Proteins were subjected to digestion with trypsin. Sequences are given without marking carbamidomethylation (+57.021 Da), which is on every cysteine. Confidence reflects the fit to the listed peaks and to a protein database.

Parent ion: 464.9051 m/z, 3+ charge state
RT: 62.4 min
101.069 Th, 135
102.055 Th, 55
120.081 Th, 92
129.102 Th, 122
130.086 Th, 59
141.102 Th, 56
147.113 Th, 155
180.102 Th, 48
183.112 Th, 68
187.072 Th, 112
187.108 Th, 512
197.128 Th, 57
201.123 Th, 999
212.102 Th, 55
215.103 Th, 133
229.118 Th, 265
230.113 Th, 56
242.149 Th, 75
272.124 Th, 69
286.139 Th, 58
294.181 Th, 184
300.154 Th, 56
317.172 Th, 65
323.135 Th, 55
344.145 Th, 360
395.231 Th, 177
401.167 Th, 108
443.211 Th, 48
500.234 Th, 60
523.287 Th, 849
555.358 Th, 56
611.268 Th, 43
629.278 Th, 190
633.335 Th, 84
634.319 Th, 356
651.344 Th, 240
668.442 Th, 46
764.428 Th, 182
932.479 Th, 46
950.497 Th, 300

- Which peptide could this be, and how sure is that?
  DLDVGELQGATFK (very high, 99%)

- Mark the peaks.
  147.113 y1; 294.181 y2; 395.231 y3; 523.287 y5; 651.344 y6; 764.428 y7; 950.497 y9; 229.118 b2; 344.145 b3; 443.211 b4; 500.234 b5; 629.278 b6; 129.102 y1-H2O; 130.086 y1-NH3; 633.335 y6-H2O; 634.319 y6-NH3; 317.172 y6-H2O^2; 932.479 y9-H2O; 611.268 b6-H2O; 201.123 a2; 187.072 int(GE); 187.108 int(DV-CO); 212.102 int(GAT-H2O); 215.103 int(DV); 230.113 int(GAT); 242.149 int(LQ); 272.124 int(DVG); 286.139 int(VGE); 300.154 int(GEL); 401.167 int(DVGE); 102.055 Imm-E; 120.081 Imm-F

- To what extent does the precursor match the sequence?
  Theory gives m/z 464.9050; the error is then +0.2 ppm.

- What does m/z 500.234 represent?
  m/z 500.234 represents b5, namely the first 5 residues (DLDVG), charge 1+.

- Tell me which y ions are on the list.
  y1, y2, y3, y5, y6, y7 and y9.